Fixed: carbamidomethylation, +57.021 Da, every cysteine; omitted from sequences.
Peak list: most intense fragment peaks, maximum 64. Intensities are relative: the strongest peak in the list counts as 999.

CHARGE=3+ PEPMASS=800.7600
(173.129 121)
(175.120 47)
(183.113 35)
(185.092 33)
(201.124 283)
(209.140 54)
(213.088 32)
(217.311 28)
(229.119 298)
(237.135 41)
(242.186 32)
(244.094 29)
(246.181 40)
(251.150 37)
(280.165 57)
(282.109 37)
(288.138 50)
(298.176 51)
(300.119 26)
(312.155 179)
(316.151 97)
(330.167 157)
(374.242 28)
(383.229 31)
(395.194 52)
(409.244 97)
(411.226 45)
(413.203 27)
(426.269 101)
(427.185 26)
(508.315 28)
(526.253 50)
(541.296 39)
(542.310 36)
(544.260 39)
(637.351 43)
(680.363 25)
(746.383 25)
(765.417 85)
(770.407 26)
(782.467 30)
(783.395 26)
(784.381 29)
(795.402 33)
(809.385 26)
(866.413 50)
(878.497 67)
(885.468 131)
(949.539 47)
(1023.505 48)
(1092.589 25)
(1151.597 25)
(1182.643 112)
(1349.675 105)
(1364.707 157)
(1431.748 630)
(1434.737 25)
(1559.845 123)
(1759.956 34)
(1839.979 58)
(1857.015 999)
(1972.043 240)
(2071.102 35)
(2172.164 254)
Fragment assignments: 246.181 y2 +VK; 409.244 y3 +Y; 508.315 y4 +V; 637.351 y5 +E; 765.417 y6 +Q; 878.497 y7 +I; 949.539 y8 +A; 1431.748 y12; 1559.845 y13 +K; 1759.956 y15 +SL; 1857.015 y16 +P; 1972.043 y17 +D; 2071.102 y18 +V; 2172.164 y19 +T; 229.119 b2 +VE; 330.167 b3 +T; 544.260 b5 +VD; 1839.979 y16-NH3; 312.155 b3-H2O; 411.226 b4-H2O; 526.253 b5-H2O; 201.124 a2; 185.092 internal PS; 213.088 internal DP; 242.186 internal LK; 280.165 internal PSL-H2O; 282.109 internal DPS-H2O; 298.176 internal PSL; 300.119 internal DPS; 316.151 internal TVD; 413.203 internal TVDP; 426.269 internal PSLK
Ranking: {"VETVDPSLKPEQQAIQEVYVK": "99%"}
Modified residues: none
Chemical formula: C107H174N26O36
Mass error: -0.1 ppm
Observed mass: 2399.258 Da

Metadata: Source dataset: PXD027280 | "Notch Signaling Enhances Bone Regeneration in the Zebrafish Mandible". The sample is from Danio rerio. Conditions of this sample: material: regenerating mandible tissue. The protein sample was treated with trypsin for digestion. MS instrument: Q Exactive HF. Fragment m/z values are singly charged equivalents where a charge could be assigned, and as recorded otherwise.